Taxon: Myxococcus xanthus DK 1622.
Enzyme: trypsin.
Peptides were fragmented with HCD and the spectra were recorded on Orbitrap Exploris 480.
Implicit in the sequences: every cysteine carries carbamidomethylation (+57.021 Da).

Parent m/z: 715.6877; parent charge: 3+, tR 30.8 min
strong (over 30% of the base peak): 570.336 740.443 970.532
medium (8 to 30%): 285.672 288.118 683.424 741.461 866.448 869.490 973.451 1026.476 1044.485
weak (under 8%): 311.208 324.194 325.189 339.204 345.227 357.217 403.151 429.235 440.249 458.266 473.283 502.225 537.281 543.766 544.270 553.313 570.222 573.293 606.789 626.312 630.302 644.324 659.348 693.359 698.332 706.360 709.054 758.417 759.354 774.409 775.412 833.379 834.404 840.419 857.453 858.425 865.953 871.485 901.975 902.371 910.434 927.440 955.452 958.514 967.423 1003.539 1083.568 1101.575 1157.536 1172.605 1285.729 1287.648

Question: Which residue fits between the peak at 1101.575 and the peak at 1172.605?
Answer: Gap of 71.030 observed, consistent with residue mass 71.037 for alanine (A).

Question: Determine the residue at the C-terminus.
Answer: Arginine, symbol R.

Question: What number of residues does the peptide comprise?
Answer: A total of 21 residues.

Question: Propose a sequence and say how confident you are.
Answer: AATLTDADVDAMTEGLPQGLR
Confidence: secure

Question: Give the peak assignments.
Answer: y5++ = 285.67, TDA internal = 288.12, b4-H2O = 339.20, y3 = 345.23, b4 = 357.22, b5-H2O = 440.25, b5 = 458.27, y4 = 473.28, y5-NH3 = 553.31, y5 = 570.34, b6 = 573.29, b7-H2O = 626.31, b7 = 644.32, y6 = 683.42, y7 = 740.44, b8 = 759.35, b9-H2O = 840.42, b9 = 858.43, y8 = 869.49, b10-H2O = 955.45, y9 = 970.53, b10 = 973.45, b11-H2O = 1026.48, b11 = 1044.49, y10-H2O = 1083.57, y10 = 1101.58, b12-H2O = 1157.54, y11 = 1172.61, y12 = 1287.65

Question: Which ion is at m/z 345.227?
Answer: The peak at m/z 345.227 is y3: the last 3 residues (GLR), charge 1+.

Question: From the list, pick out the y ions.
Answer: y3, y4, y5, y6, y7, y8, y9, y10, y11 and y12.

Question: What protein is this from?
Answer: non-specific serine/threonine protein kinase (MXAN_1234, Q1DCY0), residues 309 to 329.